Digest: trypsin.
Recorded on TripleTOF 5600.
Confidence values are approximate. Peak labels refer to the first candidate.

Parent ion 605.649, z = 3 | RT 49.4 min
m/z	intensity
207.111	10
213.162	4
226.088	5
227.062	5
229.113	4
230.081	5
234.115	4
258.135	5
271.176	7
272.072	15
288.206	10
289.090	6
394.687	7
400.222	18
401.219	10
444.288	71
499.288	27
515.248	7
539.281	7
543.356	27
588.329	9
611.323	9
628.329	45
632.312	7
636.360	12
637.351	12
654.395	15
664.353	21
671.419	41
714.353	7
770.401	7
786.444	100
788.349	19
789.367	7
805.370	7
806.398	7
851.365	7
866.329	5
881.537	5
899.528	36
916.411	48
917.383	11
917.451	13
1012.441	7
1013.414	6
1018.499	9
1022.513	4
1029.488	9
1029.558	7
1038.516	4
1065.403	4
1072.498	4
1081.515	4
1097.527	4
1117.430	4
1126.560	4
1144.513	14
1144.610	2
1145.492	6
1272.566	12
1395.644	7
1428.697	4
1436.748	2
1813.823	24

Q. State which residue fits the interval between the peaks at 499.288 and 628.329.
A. Difference 129.041, in line with glutamate (E) (residue mass 129.043).

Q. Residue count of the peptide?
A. 16 residues in total.

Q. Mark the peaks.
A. {"786.444": "y7", "444.288": "y4", "916.411": "b8", "628.329": "b6", "671.419": "y6", "899.528": "y8", "499.288": "b5", "543.356": "y5", "788.349": "b7", "400.222": "b4", "654.395": "y6-NH3", "1144.513": "b10", "1272.566": "b11", "288.206": "y2", "1029.488": "b9", "271.176": "y2-NH3", "394.687": "b7^2", "515.248": "b9^2", "806.398": "y14-H2O^2", "881.537": "y8-H2O", "1428.697": "b13"}

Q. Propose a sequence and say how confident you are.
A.
1. KGDVVEC[Carbamidomethyl]QIDQVGVIR: confident

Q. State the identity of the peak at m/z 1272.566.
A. m/z 1272.566 corresponds to b11, i.e. the first 11 residues (KGDVVECQIDQ), charge 1+.

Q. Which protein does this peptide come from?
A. Fumarylacetoacetate hydrolase domain containing 2A (fahd2a, A0A8C7V5H7), residues 304 to 319; it is shared, with other genes numbering 1.

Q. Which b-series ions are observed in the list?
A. b4, b5, b6, b7, b8, b9, b10, b11 and b13.

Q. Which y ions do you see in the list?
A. y2, y4, y5, y6, y7 and y8.